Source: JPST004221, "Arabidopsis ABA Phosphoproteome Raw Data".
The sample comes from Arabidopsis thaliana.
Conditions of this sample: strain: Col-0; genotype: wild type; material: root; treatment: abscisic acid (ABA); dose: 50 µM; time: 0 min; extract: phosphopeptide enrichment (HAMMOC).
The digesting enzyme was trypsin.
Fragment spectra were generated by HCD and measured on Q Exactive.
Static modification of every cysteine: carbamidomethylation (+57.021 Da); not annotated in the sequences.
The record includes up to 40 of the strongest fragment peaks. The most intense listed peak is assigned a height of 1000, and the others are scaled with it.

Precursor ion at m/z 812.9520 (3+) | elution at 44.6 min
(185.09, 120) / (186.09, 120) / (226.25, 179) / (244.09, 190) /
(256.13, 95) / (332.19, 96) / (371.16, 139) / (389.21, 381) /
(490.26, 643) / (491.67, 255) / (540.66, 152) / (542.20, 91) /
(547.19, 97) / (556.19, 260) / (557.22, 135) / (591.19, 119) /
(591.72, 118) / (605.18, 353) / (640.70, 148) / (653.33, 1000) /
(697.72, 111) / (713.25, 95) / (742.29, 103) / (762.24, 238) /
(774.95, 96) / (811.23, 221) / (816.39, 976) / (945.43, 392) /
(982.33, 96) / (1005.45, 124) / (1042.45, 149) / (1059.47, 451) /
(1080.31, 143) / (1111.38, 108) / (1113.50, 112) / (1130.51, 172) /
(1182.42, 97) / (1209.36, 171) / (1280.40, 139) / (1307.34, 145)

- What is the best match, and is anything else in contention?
  SPADGEGS(ph)DS(ph)DEANEYYTGGQK, probability 98%

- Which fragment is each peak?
  - 332.19: y3
- 389.21: y4
- 490.26: y5
- 653.33: y6
- 816.39: y7
- 945.43: y8
- 1059.47: y9
- 1130.51: y10
- 185.09: b2
- 256.13: b3
- 371.16: b4
- 557.22: b6
- 1307.34: b12
- 1042.45: y9-NH3
- 1080.31: b11-H3PO4
- 1209.36: b12-H3PO4
- 1280.40: b13-H3PO4
- 186.09: int. AN
- 244.09: int. NE